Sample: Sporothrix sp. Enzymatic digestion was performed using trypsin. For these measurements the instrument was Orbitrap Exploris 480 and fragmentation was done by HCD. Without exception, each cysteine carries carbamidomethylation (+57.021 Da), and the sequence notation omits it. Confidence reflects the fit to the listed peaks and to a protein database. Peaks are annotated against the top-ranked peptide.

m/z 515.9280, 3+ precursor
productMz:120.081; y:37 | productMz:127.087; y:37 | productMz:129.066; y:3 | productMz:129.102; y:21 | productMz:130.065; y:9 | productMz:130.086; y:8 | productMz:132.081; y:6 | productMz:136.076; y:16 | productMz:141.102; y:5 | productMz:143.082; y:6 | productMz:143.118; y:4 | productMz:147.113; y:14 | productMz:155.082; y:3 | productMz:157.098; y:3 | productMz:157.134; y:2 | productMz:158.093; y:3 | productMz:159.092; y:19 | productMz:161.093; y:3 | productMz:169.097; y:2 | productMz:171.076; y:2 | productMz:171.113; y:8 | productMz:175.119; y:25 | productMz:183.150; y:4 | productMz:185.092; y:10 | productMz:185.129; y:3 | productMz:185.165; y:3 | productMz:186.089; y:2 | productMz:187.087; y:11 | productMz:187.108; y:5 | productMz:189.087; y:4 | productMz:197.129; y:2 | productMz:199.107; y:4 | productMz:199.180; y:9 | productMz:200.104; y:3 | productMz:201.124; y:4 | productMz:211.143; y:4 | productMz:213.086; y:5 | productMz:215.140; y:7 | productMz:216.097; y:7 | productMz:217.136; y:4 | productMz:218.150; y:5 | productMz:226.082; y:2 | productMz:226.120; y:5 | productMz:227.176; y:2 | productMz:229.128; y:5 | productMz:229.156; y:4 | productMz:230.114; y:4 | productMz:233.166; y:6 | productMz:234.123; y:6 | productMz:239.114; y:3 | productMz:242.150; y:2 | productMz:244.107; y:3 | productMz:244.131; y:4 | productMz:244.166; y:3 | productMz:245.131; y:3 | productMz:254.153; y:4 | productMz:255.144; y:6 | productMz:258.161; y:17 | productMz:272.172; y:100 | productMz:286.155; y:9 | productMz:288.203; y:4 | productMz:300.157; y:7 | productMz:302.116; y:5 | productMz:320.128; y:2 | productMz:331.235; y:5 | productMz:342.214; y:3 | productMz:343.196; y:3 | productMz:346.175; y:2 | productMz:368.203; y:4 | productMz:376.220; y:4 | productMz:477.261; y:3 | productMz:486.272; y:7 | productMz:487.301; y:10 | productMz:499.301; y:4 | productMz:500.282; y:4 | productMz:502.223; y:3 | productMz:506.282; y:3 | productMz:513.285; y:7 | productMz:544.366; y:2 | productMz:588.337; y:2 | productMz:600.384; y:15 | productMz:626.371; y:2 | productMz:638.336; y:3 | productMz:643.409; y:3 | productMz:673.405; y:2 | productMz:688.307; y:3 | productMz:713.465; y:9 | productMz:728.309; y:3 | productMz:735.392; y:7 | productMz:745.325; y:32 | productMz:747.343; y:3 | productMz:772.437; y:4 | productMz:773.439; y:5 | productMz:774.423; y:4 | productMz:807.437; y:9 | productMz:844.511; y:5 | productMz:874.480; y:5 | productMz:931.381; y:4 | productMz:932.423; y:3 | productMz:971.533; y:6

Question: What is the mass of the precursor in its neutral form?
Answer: 1544.762 Da [(m/z − 1.00728) × 3].

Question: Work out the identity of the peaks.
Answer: 120.081: immonium F, 129.102: y1-H2O, 130.086: y1-NH3, 147.113: y1, 185.092: a2, 213.086: b2, 376.220: y3, 477.261: y8-H2O^2, 486.272: y8^2, 513.285: y4, 626.371: y5, 773.439: y6, 874.480: y7, 971.533: y8

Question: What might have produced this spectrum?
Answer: DPTNFPTFIHTQK (prob. 99%)
Probable second peptide in the scan: TSMLIALQR [z=2] - 175.119: y1, 189.087: b2, 320.128: b3, 487.301: y4, 600.384: y5, 713.465: y6, 844.511: y7